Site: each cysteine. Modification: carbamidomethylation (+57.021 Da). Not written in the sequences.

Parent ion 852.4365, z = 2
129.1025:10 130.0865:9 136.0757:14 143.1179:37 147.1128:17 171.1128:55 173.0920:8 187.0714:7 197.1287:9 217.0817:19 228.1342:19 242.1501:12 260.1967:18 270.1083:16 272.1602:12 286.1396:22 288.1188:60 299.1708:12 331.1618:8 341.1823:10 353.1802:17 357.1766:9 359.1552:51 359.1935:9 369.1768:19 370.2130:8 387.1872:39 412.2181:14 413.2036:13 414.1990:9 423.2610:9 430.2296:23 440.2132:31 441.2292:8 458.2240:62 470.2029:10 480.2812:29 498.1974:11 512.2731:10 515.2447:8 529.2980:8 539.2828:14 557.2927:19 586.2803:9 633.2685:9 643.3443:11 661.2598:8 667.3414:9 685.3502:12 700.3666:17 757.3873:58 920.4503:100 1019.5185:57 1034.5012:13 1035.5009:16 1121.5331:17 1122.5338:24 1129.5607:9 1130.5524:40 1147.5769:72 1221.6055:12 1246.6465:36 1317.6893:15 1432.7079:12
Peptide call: VATDAVQVYGGYGYIK
Confidence: 99%
Modifications: none
Formula: C79H118N18O24
Precursor error: +1.1 ppm
Cleavages seen: 14 of 15
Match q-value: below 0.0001
From protein: Acyl-CoA dehydrogenase (MXAN_5921, Q1CZW5)
Protein positions: 346-361
Taxon: Myxococcus xanthus
Precursor neutral mass: 1702.858 Da
Peaks accounted for:
y1-H2O 129.1025
y1-NH3 130.0865
immonium Y 136.0757
a2 143.1179
y1 147.1128
b2 171.1128
internal-AT 173.0920
internal-DA 187.0714
internal-TD 217.0817
internal-VQ 228.1342
y2 260.1967
internal-ATD-H2O 270.1083
b3 272.1602
internal-DAV 286.1396
internal-ATD 288.1188
internal-AVQ 299.1708
internal-ATDA 359.1552
a4 359.1935
b4-H2O 369.1768
b4 387.1872
internal-DAVQ 414.1990
y3 423.2610
a5 430.2296
b5-H2O 440.2132
b5 458.2240
y4 480.2812
a6 529.2980
b6-H2O 539.2828
b6 557.2927
y5 643.3443
b7-H2O 667.3414
b7 685.3502
y6 700.3666
y7 757.3873
y8 920.4503
y9 1019.5185
y10-NH3 1130.5524
y10 1147.5769
y11 1246.6465
y12 1317.6893
y13 1432.7079

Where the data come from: Sample species: Myxococcus xanthus DK 1622. Protease used: trypsin. Data were collected on Q Exactive.